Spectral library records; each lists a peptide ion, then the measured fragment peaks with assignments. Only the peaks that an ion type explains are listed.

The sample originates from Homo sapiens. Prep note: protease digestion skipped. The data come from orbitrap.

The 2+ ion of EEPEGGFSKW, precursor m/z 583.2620
84.0453	5	immonium E-H2O
84.0818	2	immonium K-NH3
102.0556	5	a1
120.0812	7	immonium F
159.0921	7	immonium W
199.1082	9	int EP-CO
205.0975	11	y1
216.1350	8	int SK
227.1029	13	int EP
231.0982	19	a2
241.0825	10	b2-H2O
259.0933	10	b2
284.1241	5	int PEG
333.1919	5	y2
341.1456	2	int PEGG
349.1516	2	int GGFS
420.2246	2	y3
488.2141	2	int PEGGF
581.2207	2	b6-H2O
681.3388	20	y6
810.3777	12	y7
907.4335	100	y8
Probability: 99%